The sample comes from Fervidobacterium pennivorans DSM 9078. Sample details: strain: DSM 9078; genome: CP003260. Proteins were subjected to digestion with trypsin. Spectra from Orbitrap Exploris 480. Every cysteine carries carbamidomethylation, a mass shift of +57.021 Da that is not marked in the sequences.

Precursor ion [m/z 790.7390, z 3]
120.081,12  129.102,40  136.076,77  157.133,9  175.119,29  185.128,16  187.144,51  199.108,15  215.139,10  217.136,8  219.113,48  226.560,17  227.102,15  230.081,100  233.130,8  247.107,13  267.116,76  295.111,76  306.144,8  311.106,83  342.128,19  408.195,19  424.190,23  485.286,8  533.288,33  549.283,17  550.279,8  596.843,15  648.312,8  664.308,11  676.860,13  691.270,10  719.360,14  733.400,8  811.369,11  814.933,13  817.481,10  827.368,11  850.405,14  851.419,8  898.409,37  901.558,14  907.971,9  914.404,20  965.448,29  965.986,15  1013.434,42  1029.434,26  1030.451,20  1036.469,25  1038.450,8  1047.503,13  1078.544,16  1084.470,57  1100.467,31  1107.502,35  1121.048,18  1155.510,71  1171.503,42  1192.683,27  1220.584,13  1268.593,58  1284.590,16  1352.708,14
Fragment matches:
mz,ion
136.076,Imm-Y
175.119,y1
187.144,a2
215.139,b2
596.843,y11^2
676.860,y12^2
719.360,y18^3
733.400,y13^2
814.933,y14^2
901.558,y8
907.971,y15^2
1078.544,y18^2
1192.683,y11
1352.708,y12
Best candidate: TLPEDWYICPGHGDIVTIKR - very likely, 90%
PTMs: only the fixed ones
Chemical formula: C107H164N28O31S
Calculated mass: 2369.1838 Da
Precursor mass error: +4.8 ppm
Explained intensity: 19%
Bonds covered: 8 of 19
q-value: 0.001
Source protein: Zn-dependent hydrolase, glyoxylase (Ferpe_0601, H9UB38)
Position in protein: 177-196
Residues whose order the peaks leave open: T1-L2, P3-D5, P10-H12, G13-K19
Further peaks fit a co-eluting peptide: YM[+15.9949]IAADSYDGGLMR, charge 2, m/z 789.85; its peaks: b2 311.106, b3 424.190, y5 533.288, y6 648.312, y8 898.409, y9 1013.434, y10 1084.470, y11 1155.510, y12 1268.593